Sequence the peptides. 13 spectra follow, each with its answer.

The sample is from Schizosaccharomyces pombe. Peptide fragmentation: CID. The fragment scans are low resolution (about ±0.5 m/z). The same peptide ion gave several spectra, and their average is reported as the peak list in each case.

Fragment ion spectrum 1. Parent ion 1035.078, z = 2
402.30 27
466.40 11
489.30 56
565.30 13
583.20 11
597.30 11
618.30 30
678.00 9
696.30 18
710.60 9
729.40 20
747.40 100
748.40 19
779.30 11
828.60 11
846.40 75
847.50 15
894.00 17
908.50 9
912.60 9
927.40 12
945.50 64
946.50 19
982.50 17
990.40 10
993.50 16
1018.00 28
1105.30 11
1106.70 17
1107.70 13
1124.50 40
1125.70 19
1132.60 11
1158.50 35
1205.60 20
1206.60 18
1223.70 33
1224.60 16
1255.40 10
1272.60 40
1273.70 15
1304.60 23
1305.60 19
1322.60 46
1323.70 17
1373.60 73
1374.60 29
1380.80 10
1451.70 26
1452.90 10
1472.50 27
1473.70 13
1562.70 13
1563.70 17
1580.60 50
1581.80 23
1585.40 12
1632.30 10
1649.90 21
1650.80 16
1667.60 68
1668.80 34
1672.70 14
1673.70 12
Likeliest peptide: VLAISLVTNNVVVEESPSAK
Confidence: confident
Molecular formula: C91H157N23O31
Protein match: Putative purine nucleoside phosphorylase (SPAC1805.16c, Q9UTG1)
Organism: Schizosaccharomyces pombe
Ions assigned:
402.30 27 y4
466.40 11 b5-18
489.30 56 y5
565.30 13 unassigned
583.20 11 unassigned
597.30 11 b6
618.30 30 y6
678.00 9 unassigned
696.30 18 b7
710.60 9 unassigned
729.40 20 unassigned
747.40 100 y7
748.40 19 y7 isotope
779.30 11 b8-18
828.60 11 unassigned
846.40 75 y8
847.50 15 y8 isotope
894.00 17 unassigned
908.50 9 unassigned
912.60 9 unassigned
927.40 12 y9-18
945.50 64 y9
946.50 19 y9 isotope
982.50 17 unassigned
990.40 10 unassigned
993.50 16 unassigned
1018.00 28 unassigned
1105.30 11 unassigned
1106.70 17 b11-18
1107.70 13 b11-18 isotope
1124.50 40 b11
1125.70 19 b11 isotope
1132.60 11 unassigned
1158.50 35 y11
1205.60 20 b12-18
1206.60 18 unassigned
1223.70 33 b12
1224.60 16 b12 isotope
1255.40 10 unassigned
1272.60 40 y12
1273.70 15 y12 isotope
1304.60 23 b13-18
1305.60 19 b13-18 isotope
1322.60 46 b13
1323.70 17 b13 isotope
1373.60 73 y13
1374.60 29 y13 isotope
1380.80 10 unassigned
1451.70 26 b14
1452.90 10 unassigned
1472.50 27 y14
1473.70 13 y14 isotope
1562.70 13 b15-18
1563.70 17 b15-17
1580.60 50 b15
1581.80 23 unassigned
1585.40 12 unassigned
1632.30 10 unassigned
1649.90 21 b16-18
1650.80 16 unassigned
1667.60 68 unassigned
1668.80 34 unassigned
1672.70 14 y16
1673.70 12 y16 isotope

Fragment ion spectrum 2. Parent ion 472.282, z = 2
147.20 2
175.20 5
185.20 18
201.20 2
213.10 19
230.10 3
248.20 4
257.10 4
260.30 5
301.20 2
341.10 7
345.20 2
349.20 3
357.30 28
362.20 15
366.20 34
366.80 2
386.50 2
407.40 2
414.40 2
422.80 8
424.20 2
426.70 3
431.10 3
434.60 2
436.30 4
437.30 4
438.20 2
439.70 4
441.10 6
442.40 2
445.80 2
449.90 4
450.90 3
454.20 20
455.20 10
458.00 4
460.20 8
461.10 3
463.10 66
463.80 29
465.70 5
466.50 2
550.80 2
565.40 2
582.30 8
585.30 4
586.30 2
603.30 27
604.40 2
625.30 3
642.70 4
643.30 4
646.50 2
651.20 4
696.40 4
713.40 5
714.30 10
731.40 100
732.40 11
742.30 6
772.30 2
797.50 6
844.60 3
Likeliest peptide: VIQQINTK
Confidence: confident
Molecular formula: C41H74N12O13
Protein match: Elongation factor G, mitochondrial (mef1, Q9USZ1)
Organism: Schizosaccharomyces pombe
Ions assigned:
147.20 2 y1
175.20 5 unassigned
185.20 18 a2
201.20 2 unassigned
213.10 19 b2
230.10 3 y2-18
248.20 4 y2
257.10 4 unassigned
260.30 5 unassigned
301.20 2 unassigned
341.10 7 b3
345.20 2 y3-17
349.20 3 unassigned
357.30 28 y6-18^2
362.20 15 y3
366.20 34 y6^2
366.80 2 unassigned
386.50 2 unassigned
407.40 2 unassigned
414.40 2 unassigned
422.80 8 unassigned
424.20 2 unassigned
426.70 3 unassigned
431.10 3 unassigned
434.60 2 unassigned
436.30 4 unassigned
437.30 4 unassigned
438.20 2 unassigned
439.70 4 unassigned
441.10 6 unassigned
442.40 2 unassigned
445.80 2 unassigned
449.90 4 unassigned
450.90 3 unassigned
454.20 20 unassigned
455.20 10 unassigned
458.00 4 unassigned
460.20 8 unassigned
461.10 3 unassigned
463.10 66 parent-18^2
463.80 29 unassigned
465.70 5 unassigned
466.50 2 unassigned
550.80 2 unassigned
565.40 2 unassigned
582.30 8 b5
585.30 4 y5-18
586.30 2 unassigned
603.30 27 y5
604.40 2 y5 isotope
625.30 3 unassigned
642.70 4 unassigned
643.30 4 unassigned
646.50 2 unassigned
651.20 4 unassigned
696.40 4 b6
713.40 5 y6-18
714.30 10 y6-17
731.40 100 y6
732.40 11 y6 isotope
742.30 6 unassigned
772.30 2 unassigned
797.50 6 b7
844.60 3 unassigned

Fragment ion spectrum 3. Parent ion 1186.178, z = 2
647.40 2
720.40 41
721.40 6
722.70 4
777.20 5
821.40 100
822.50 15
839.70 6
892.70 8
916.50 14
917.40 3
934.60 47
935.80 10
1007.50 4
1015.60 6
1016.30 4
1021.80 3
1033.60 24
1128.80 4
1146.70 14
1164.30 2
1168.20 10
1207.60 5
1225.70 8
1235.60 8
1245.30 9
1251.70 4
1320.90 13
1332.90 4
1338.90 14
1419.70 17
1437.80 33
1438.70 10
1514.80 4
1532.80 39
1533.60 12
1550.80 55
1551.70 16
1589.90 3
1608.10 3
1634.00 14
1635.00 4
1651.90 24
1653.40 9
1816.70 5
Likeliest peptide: TVLAGLGAGVAESVLVLTPFESIK
Confidence: probable
Molecular formula: C109H183N25O33
Protein match: Uncharacterized mitochondrial carrier C19G12.05 (SPAC19G12.05, O13844)
Organism: Schizosaccharomyces pombe
Ions assigned:
647.40 2 unassigned
720.40 41 y6
721.40 6 y6 isotope
722.70 4 unassigned
777.20 5 unassigned
821.40 100 y7
822.50 15 y7 isotope
839.70 6 unassigned
892.70 8 b11-18
916.50 14 y8-18
917.40 3 unassigned
934.60 47 y8
935.80 10 unassigned
1007.50 4 unassigned
1015.60 6 y9-18
1016.30 4 unassigned
1021.80 3 unassigned
1033.60 24 y9
1128.80 4 y10-18
1146.70 14 y10
1164.30 2 unassigned
1168.20 10 unassigned
1207.60 5 b14-18
1225.70 8 b14
1235.60 8 unassigned
1245.30 9 unassigned
1251.70 4 unassigned
1320.90 13 unassigned
1332.90 4 y12
1338.90 14 b15
1419.70 17 b16-18
1437.80 33 b16
1438.70 10 b16 isotope
1514.80 4 y14-18
1532.80 39 y14
1533.60 12 unassigned
1550.80 55 b17
1551.70 16 b17 isotope
1589.90 3 unassigned
1608.10 3 unassigned
1634.00 14 b18-18
1635.00 4 b18-18 isotope
1651.90 24 b18
1653.40 9 unassigned
1816.70 5 unassigned

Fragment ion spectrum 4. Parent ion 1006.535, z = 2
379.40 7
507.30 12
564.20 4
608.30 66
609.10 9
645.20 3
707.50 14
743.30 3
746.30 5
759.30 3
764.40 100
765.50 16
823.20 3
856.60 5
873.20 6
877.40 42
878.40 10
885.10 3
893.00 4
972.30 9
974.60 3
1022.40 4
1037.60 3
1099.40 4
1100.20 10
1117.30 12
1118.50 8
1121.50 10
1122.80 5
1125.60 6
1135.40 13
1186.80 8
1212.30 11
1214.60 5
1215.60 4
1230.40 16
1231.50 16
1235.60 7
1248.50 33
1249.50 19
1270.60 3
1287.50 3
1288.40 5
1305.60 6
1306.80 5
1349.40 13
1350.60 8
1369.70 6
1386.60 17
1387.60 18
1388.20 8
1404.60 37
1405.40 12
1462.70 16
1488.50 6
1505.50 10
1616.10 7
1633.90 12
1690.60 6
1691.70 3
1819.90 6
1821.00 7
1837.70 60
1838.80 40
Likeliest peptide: SVYSIINNMIIGVTQGFR
Confidence: confident
Molecular formula: C90H146N24O26S
Protein match: Large ribosomal subunit protein uL6A (rpl901, Q10232)
Organism: Schizosaccharomyces pombe
Ions assigned:
379.40 7 unassigned
507.30 12 y4
564.20 4 unassigned
608.30 66 y5
609.10 9 unassigned
645.20 3 b6-18
707.50 14 y6
743.30 3 unassigned
746.30 5 y7-18
759.30 3 b7-18
764.40 100 y7
765.50 16 y7 isotope
823.20 3 unassigned
856.60 5 unassigned
873.20 6 b8-18
877.40 42 y8
878.40 10 y8 isotope
885.10 3 unassigned
893.00 4 unassigned
972.30 9 unassigned
974.60 3 unassigned
1022.40 4 b9
1037.60 3 unassigned
1099.40 4 unassigned
1100.20 10 unassigned
1117.30 12 b10-18
1118.50 8 unassigned
1121.50 10 y10
1122.80 5 unassigned
1125.60 6 unassigned
1135.40 13 b10
1186.80 8 unassigned
1212.30 11 unassigned
1214.60 5 unassigned
1215.60 4 unassigned
1230.40 16 b11-18
1231.50 16 unassigned
1235.60 7 y11
1248.50 33 b11
1249.50 19 b11 isotope
1270.60 3 unassigned
1287.50 3 b12-18
1288.40 5 unassigned
1305.60 6 b12
1306.80 5 unassigned
1349.40 13 y12
1350.60 8 y12 isotope
1369.70 6 unassigned
1386.60 17 b13-18
1387.60 18 b13-17
1388.20 8 unassigned
1404.60 37 b13
1405.40 12 b13 isotope
1462.70 16 y13
1488.50 6 unassigned
1505.50 10 b14
1616.10 7 unassigned
1633.90 12 b15
1690.60 6 unassigned
1691.70 3 unassigned
1819.90 6 b17-18
1821.00 7 b17-18 isotope
1837.70 60 b17
1838.80 40 b17 isotope

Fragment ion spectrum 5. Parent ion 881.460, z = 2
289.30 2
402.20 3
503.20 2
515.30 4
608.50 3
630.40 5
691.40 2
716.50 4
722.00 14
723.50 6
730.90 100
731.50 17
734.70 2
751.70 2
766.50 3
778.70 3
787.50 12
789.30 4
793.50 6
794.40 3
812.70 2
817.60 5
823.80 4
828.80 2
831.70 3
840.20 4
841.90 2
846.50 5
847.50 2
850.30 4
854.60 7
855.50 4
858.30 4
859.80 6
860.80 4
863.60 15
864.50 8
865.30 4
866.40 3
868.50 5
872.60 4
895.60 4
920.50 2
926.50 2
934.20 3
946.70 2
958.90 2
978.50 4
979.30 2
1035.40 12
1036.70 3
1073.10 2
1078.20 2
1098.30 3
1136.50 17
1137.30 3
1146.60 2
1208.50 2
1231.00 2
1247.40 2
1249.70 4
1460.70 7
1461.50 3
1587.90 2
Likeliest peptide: TSIPNLTGNAYDLLNR
Confidence: confident
Molecular formula: C76H124N22O26
Protein match: Serine/threonine-protein kinase ppk23 (ppk23, O60145)
Organism: Schizosaccharomyces pombe
Ions assigned:
289.30 2 y2
402.20 3 y3
503.20 2 unassigned
515.30 4 y4
608.50 3 b6-18
630.40 5 y5
691.40 2 unassigned
716.50 4 unassigned
722.00 14 y13-18^2
723.50 6 unassigned
730.90 100 y13^2
731.50 17 unassigned
734.70 2 unassigned
751.70 2 unassigned
766.50 3 b8-18
778.70 3 unassigned
787.50 12 y14^2
789.30 4 unassigned
793.50 6 y6
794.40 3 y6 isotope
812.70 2 unassigned
817.60 5 unassigned
823.80 4 unassigned
828.80 2 unassigned
831.70 3 unassigned
840.20 4 unassigned
841.90 2 unassigned
846.50 5 y7-18
847.50 2 unassigned
850.30 4 unassigned
854.60 7 unassigned
855.50 4 unassigned
858.30 4 unassigned
859.80 6 unassigned
860.80 4 unassigned
863.60 15 unassigned
864.50 8 unassigned
865.30 4 unassigned
866.40 3 unassigned
868.50 5 unassigned
872.60 4 parent-18^2
895.60 4 unassigned
920.50 2 unassigned
926.50 2 unassigned
934.20 3 unassigned
946.70 2 unassigned
958.90 2 unassigned
978.50 4 y8
979.30 2 unassigned
1035.40 12 y9
1036.70 3 unassigned
1073.10 2 unassigned
1078.20 2 unassigned
1098.30 3 unassigned
1136.50 17 y10
1137.30 3 y10 isotope
1146.60 2 unassigned
1208.50 2 unassigned
1231.00 2 unassigned
1247.40 2 b12
1249.70 4 y11
1460.70 7 y13
1461.50 3 y13 isotope
1587.90 2 b15

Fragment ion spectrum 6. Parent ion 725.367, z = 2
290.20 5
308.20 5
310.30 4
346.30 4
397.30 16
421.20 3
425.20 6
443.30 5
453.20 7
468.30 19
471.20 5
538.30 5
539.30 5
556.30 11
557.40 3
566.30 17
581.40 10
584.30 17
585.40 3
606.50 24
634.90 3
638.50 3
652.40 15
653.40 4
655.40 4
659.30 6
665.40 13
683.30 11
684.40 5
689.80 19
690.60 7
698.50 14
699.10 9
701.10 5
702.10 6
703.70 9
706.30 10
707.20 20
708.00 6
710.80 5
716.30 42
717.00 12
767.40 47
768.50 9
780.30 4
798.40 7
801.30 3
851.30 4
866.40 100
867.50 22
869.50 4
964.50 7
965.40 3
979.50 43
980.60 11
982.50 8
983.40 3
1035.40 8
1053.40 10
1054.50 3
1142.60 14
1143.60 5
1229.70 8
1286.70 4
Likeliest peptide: YGSYIVDALASYK
Confidence: confident
Molecular formula: C68H100N14O21
Protein match: Acetyl-CoA carboxylase (cut6, P78820)
Organism: Schizosaccharomyces pombe
Ions assigned:
290.20 5 b3-18
308.20 5 b3
310.30 4 y2
346.30 4 unassigned
397.30 16 y3
421.20 3 unassigned
425.20 6 unassigned
443.30 5 a4
453.20 7 b4-18
468.30 19 y4
471.20 5 b4
538.30 5 unassigned
539.30 5 unassigned
556.30 11 a5
557.40 3 unassigned
566.30 17 b5-18
581.40 10 y5
584.30 17 b5
585.40 3 b5 isotope
606.50 24 y11-18^2
634.90 3 unassigned
638.50 3 unassigned
652.40 15 y6
653.40 4 y6 isotope
655.40 4 a6
659.30 6 unassigned
665.40 13 b6-18
683.30 11 b6
684.40 5 b6 isotope
689.80 19 unassigned
690.60 7 unassigned
698.50 14 unassigned
699.10 9 unassigned
701.10 5 unassigned
702.10 6 unassigned
703.70 9 unassigned
706.30 10 unassigned
707.20 20 unassigned
708.00 6 unassigned
710.80 5 unassigned
716.30 42 parent-18^2
717.00 12 unassigned
767.40 47 y7
768.50 9 y7 isotope
780.30 4 b7-18
798.40 7 b7
801.30 3 unassigned
851.30 4 b8-18
866.40 100 y8
867.50 22 y8 isotope
869.50 4 b8
964.50 7 b9-18
965.40 3 b9-18 isotope
979.50 43 y9
980.60 11 y9 isotope
982.50 8 b9
983.40 3 b9 isotope
1035.40 8 unassigned
1053.40 10 b10
1054.50 3 b10 isotope
1142.60 14 y10
1143.60 5 y10 isotope
1229.70 8 y11
1286.70 4 y12

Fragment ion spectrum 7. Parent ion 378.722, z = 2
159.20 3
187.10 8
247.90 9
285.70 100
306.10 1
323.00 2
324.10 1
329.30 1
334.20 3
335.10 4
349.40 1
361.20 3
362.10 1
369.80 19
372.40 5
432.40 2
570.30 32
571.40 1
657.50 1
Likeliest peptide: VSPANIR
Confidence: probable
Molecular formula: C32H57N11O10
Protein match: Large ribosomal subunit protein uL1A (rpl102, O14363)
Organism: Schizosaccharomyces pombe
Ions assigned:
159.20 3 a2
187.10 8 b2
247.90 9 unassigned
285.70 100 y5^2
306.10 1 unassigned
323.00 2 unassigned
324.10 1 unassigned
329.30 1 unassigned
334.20 3 unassigned
335.10 4 unassigned
349.40 1 unassigned
361.20 3 unassigned
362.10 1 unassigned
369.80 19 parent-18^2
372.40 5 unassigned
432.40 2 unassigned
570.30 32 y5
571.40 1 y5 isotope
657.50 1 unassigned

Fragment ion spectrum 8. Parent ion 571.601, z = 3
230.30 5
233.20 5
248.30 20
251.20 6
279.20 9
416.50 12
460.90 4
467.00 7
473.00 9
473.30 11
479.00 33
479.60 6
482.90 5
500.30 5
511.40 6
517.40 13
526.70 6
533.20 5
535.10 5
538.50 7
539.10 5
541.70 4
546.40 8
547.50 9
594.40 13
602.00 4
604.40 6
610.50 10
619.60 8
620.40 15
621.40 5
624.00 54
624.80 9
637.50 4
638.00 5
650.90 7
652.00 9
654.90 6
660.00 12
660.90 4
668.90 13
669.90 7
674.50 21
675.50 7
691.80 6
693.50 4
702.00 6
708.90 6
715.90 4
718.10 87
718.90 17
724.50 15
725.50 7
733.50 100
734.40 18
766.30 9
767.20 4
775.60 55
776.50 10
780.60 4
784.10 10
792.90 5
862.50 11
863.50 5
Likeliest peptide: YDSTHGRFEGSVETK
Confidence: confident
Molecular formula: C73H109N21O27
Protein match: Glyceraldehyde-3-phosphate dehydrogenase 2 (gpd3, O43026)
Organism: Schizosaccharomyces pombe
Ions assigned:
230.30 5 unassigned
233.20 5 unassigned
248.30 20 y2
251.20 6 a2
279.20 9 b2
416.50 12 y11^3
460.90 4 unassigned
467.00 7 unassigned
473.00 9 unassigned
473.30 11 unassigned
479.00 33 y13^3
479.60 6 unassigned
482.90 5 b8^2
500.30 5 unassigned
511.40 6 unassigned
517.40 13 unassigned
526.70 6 unassigned
533.20 5 unassigned
535.10 5 unassigned
538.50 7 unassigned
539.10 5 unassigned
541.70 4 unassigned
546.40 8 y5-17 or y10-18^2
547.50 9 b9^2
594.40 13 unassigned
602.00 4 unassigned
604.40 6 b5
610.50 10 b11-18^2
619.60 8 unassigned
620.40 15 y6
621.40 5 y6 isotope
624.00 54 y11^2
624.80 9 unassigned
637.50 4 unassigned
638.00 5 unassigned
650.90 7 unassigned
652.00 9 unassigned
654.90 6 unassigned
660.00 12 b12-18^2
660.90 4 unassigned
668.90 13 b12^2
669.90 7 unassigned
674.50 21 y12^2
675.50 7 unassigned
691.80 6 unassigned
693.50 4 unassigned
702.00 6 unassigned
708.90 6 unassigned
715.90 4 unassigned
718.10 87 y13^2
718.90 17 unassigned
724.50 15 b13-18^2
725.50 7 unassigned
733.50 100 b13^2
734.40 18 unassigned
766.30 9 unassigned
767.20 4 unassigned
775.60 55 y14^2
776.50 10 unassigned
780.60 4 unassigned
784.10 10 b14^2
792.90 5 unassigned
862.50 11 unassigned
863.50 5 unassigned

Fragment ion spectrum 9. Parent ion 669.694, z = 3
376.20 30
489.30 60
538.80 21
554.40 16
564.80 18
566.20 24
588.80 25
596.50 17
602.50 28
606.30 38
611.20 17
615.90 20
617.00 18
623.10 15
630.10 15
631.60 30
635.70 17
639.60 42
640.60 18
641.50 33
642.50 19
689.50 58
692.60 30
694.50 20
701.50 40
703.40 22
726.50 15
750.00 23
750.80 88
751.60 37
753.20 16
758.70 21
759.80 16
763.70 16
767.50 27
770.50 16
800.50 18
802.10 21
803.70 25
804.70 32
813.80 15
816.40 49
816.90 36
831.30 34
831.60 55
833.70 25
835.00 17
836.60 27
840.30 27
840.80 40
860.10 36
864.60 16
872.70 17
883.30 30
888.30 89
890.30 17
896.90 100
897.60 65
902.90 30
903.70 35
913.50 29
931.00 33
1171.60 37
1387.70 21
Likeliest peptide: TLLYDPPIEEFSILQTK
Confidence: confident
Molecular formula: C94H147N19O29
Protein match: Mannose-6-phosphate isomerase (pmi40, O43014)
Organism: Schizosaccharomyces pombe
Ions assigned:
376.20 30 y3
489.30 60 y4
538.80 21 y9-18^2
554.40 16 unassigned
564.80 18 unassigned
566.20 24 unassigned
588.80 25 unassigned
596.50 17 unassigned
602.50 28 y5
606.30 38 b5
611.20 17 unassigned
615.90 20 unassigned
617.00 18 unassigned
623.10 15 unassigned
630.10 15 unassigned
631.60 30 unassigned
635.70 17 unassigned
639.60 42 unassigned
640.60 18 unassigned
641.50 33 unassigned
642.50 19 unassigned
689.50 58 y6
692.60 30 unassigned
694.50 20 b12-18^2
701.50 40 y12^2
703.40 22 b6
726.50 15 unassigned
750.00 23 y13-18^2
750.80 88 unassigned
751.60 37 unassigned
753.20 16 unassigned
758.70 21 unassigned
759.80 16 unassigned
763.70 16 unassigned
767.50 27 unassigned
770.50 16 unassigned
800.50 18 b7
802.10 21 unassigned
803.70 25 unassigned
804.70 32 unassigned
813.80 15 unassigned
816.40 49 b14^2
816.90 36 unassigned
831.30 34 unassigned
831.60 55 unassigned
833.70 25 unassigned
835.00 17 unassigned
836.60 27 y7
840.30 27 unassigned
840.80 40 y14^2
860.10 36 unassigned
864.60 16 unassigned
872.70 17 unassigned
883.30 30 unassigned
888.30 89 unassigned
890.30 17 unassigned
896.90 100 y15^2
897.60 65 unassigned
902.90 30 unassigned
903.70 35 unassigned
913.50 29 b8
931.00 33 b16^2
1171.60 37 b10
1387.70 21 b12-18

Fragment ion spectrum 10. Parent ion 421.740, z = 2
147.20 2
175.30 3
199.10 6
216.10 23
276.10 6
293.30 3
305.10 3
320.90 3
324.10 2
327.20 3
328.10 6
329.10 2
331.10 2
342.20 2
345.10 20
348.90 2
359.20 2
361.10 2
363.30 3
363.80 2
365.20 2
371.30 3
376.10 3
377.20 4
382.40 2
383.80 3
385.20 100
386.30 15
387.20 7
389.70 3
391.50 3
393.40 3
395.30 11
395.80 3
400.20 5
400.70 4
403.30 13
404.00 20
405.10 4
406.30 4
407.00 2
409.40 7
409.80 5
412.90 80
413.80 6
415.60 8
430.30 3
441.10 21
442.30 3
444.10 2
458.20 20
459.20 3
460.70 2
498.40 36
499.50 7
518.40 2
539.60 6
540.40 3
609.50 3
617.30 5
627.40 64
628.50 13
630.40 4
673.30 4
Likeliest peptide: TNEIPLR
Confidence: confident
Molecular formula: C36H63N11O12
Protein match: Dolichyl-diphosphooligosaccharide--protein glycosyltransferase subunit stt3 (stt3, O94335)
Organism: Schizosaccharomyces pombe
Ions assigned:
147.20 2 unassigned
175.30 3 unassigned
199.10 6 b2-17
216.10 23 b2
276.10 6 unassigned
293.30 3 unassigned
305.10 3 unassigned
320.90 3 unassigned
324.10 2 unassigned
327.20 3 b3-18
328.10 6 b3-17
329.10 2 unassigned
331.10 2 unassigned
342.20 2 unassigned
345.10 20 b3
348.90 2 unassigned
359.20 2 unassigned
361.10 2 unassigned
363.30 3 unassigned
363.80 2 unassigned
365.20 2 unassigned
371.30 3 unassigned
376.10 3 unassigned
377.20 4 unassigned
382.40 2 unassigned
383.80 3 unassigned
385.20 100 y3
386.30 15 y3 isotope
387.20 7 unassigned
389.70 3 unassigned
391.50 3 unassigned
393.40 3 unassigned
395.30 11 unassigned
395.80 3 unassigned
400.20 5 unassigned
400.70 4 unassigned
403.30 13 unassigned
404.00 20 unassigned
405.10 4 unassigned
406.30 4 unassigned
407.00 2 unassigned
409.40 7 unassigned
409.80 5 unassigned
412.90 80 parent-18^2
413.80 6 unassigned
415.60 8 unassigned
430.30 3 unassigned
441.10 21 b4-17
442.30 3 b4-17 isotope
444.10 2 unassigned
458.20 20 b4
459.20 3 b4 isotope
460.70 2 unassigned
498.40 36 y4
499.50 7 y4 isotope
518.40 2 unassigned
539.60 6 unassigned
540.40 3 unassigned
609.50 3 unassigned
617.30 5 unassigned
627.40 64 y5
628.50 13 y5 isotope
630.40 4 unassigned
673.30 4 unassigned

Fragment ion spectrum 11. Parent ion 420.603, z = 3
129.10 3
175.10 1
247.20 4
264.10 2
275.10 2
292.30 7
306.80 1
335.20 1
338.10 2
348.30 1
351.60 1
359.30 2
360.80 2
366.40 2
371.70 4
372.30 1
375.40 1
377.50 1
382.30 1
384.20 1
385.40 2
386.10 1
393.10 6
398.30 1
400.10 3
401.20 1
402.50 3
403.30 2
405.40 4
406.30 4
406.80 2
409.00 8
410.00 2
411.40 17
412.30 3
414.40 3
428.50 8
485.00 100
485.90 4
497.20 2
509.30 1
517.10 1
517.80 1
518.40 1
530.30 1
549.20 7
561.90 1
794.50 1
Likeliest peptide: YKLLAGLAVRR
Confidence: confident
Molecular formula: C58H102N18O13
Protein match: Small ribosomal subunit protein uS3 (rps3, O60128)
Organism: Schizosaccharomyces pombe
Ions assigned:
129.10 3 unassigned
175.10 1 unassigned
247.20 4 unassigned
264.10 2 unassigned
275.10 2 unassigned
292.30 7 b2
306.80 1 unassigned
335.20 1 unassigned
338.10 2 unassigned
348.30 1 unassigned
351.60 1 unassigned
359.30 2 unassigned
360.80 2 unassigned
366.40 2 y10^3
371.70 4 unassigned
372.30 1 unassigned
375.40 1 unassigned
377.50 1 unassigned
382.30 1 unassigned
384.20 1 unassigned
385.40 2 unassigned
386.10 1 unassigned
393.10 6 unassigned
398.30 1 unassigned
400.10 3 unassigned
401.20 1 unassigned
402.50 3 unassigned
403.30 2 unassigned
405.40 4 b3
406.30 4 unassigned
406.80 2 b8-18^2
409.00 8 unassigned
410.00 2 unassigned
411.40 17 unassigned
412.30 3 unassigned
414.40 3 unassigned
428.50 8 y8^2
485.00 100 y9^2
485.90 4 unassigned
497.20 2 unassigned
509.30 1 unassigned
517.10 1 unassigned
517.80 1 unassigned
518.40 1 unassigned
530.30 1 unassigned
549.20 7 y10^2
561.90 1 unassigned
794.50 1 unassigned

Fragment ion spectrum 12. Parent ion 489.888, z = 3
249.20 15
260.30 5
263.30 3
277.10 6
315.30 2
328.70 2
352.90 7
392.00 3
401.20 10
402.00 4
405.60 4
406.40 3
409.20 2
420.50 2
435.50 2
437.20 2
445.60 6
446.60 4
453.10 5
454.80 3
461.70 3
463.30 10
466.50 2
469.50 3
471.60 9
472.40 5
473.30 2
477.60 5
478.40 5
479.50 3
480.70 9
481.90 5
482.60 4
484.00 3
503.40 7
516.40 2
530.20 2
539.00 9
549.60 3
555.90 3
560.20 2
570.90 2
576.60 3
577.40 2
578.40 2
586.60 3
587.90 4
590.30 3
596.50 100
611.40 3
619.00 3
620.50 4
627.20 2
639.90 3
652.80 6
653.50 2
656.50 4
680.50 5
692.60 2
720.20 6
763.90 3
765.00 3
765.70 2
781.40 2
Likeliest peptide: YLDADADFHSSAR
Confidence: confident
Molecular formula: C63H90N18O23
Protein match: Poly(A) RNA polymerase cid12 (cid12, O74518)
Organism: Schizosaccharomyces pombe
Ions assigned:
249.20 15 a2
260.30 5 unassigned
263.30 3 unassigned
277.10 6 b2
315.30 2 unassigned
328.70 2 unassigned
352.90 7 unassigned
392.00 3 unassigned
401.20 10 y7-18^2
402.00 4 unassigned
405.60 4 unassigned
406.40 3 unassigned
409.20 2 unassigned
420.50 2 unassigned
435.50 2 unassigned
437.20 2 unassigned
445.60 6 unassigned
446.60 4 unassigned
453.10 5 unassigned
454.80 3 unassigned
461.70 3 unassigned
463.30 10 b4
466.50 2 unassigned
469.50 3 unassigned
471.60 9 unassigned
472.40 5 unassigned
473.30 2 unassigned
477.60 5 unassigned
478.40 5 unassigned
479.50 3 unassigned
480.70 9 unassigned
481.90 5 unassigned
482.60 4 unassigned
484.00 3 unassigned
503.40 7 unassigned
516.40 2 unassigned
530.20 2 unassigned
539.00 9 y10^2
549.60 3 unassigned
555.90 3 unassigned
560.20 2 unassigned
570.90 2 unassigned
576.60 3 unassigned
577.40 2 unassigned
578.40 2 unassigned
586.60 3 unassigned
587.90 4 unassigned
590.30 3 unassigned
596.50 100 y11^2
611.40 3 unassigned
619.00 3 unassigned
620.50 4 unassigned
627.20 2 unassigned
639.90 3 unassigned
652.80 6 unassigned
653.50 2 unassigned
656.50 4 unassigned
680.50 5 unassigned
692.60 2 unassigned
720.20 6 unassigned
763.90 3 unassigned
765.00 3 unassigned
765.70 2 unassigned
781.40 2 unassigned

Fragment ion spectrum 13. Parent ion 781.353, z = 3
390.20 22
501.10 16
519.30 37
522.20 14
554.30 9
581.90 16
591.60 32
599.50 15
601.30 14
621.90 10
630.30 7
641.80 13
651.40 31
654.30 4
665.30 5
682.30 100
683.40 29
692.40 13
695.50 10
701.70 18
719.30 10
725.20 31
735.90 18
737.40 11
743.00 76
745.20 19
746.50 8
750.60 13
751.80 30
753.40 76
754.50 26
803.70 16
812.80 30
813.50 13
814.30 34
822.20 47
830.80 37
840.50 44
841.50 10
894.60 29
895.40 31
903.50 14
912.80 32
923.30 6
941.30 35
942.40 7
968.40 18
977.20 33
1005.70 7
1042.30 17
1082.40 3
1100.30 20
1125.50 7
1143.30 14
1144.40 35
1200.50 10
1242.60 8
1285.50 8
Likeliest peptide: TTNVHGDEM[Oxidation]VVTTTSAYENEK
Confidence: confident
Molecular formula: C96H152N26O40S
Protein match: Pre-mRNA-splicing factor spp42 (spp42, O14187)
Organism: Schizosaccharomyces pombe
Ions assigned:
390.20 22 y3
501.10 16 b9^2 or y4-18
519.30 37 y4
522.20 14 unassigned
554.30 9 unassigned
581.90 16 unassigned
591.60 32 unassigned
599.50 15 unassigned
601.30 14 unassigned
621.90 10 y11^2
630.30 7 unassigned
641.80 13 b12-18^2
651.40 31 unassigned
654.30 4 unassigned
665.30 5 y5-17
682.30 100 y5
683.40 29 y5 isotope
692.40 13 b13-18^2
695.50 10 unassigned
701.70 18 b13^2
719.30 10 unassigned
725.20 31 b7
735.90 18 y13-18^2
737.40 11 unassigned
743.00 76 b14-18^2
745.20 19 y13^2
746.50 8 unassigned
750.60 13 unassigned
751.80 30 b14^2
753.40 76 y6
754.50 26 y6 isotope
803.70 16 unassigned
812.80 30 unassigned
813.50 13 unassigned
814.30 34 unassigned
822.20 47 unassigned
830.80 37 b16^2
840.50 44 y7
841.50 10 y7 isotope
894.60 29 unassigned
895.40 31 y16^2
903.50 14 b17-18^2
912.80 32 b17^2
923.30 6 y8-18
941.30 35 y8
942.40 7 y8 isotope
968.40 18 unassigned
977.20 33 b18^2
1005.70 7 unassigned
1042.30 17 y9
1082.40 3 b10-18
1100.30 20 b10
1125.50 7 y10-18
1143.30 14 unassigned
1144.40 35 unassigned
1200.50 10 unassigned
1242.60 8 y11
1285.50 8 unassigned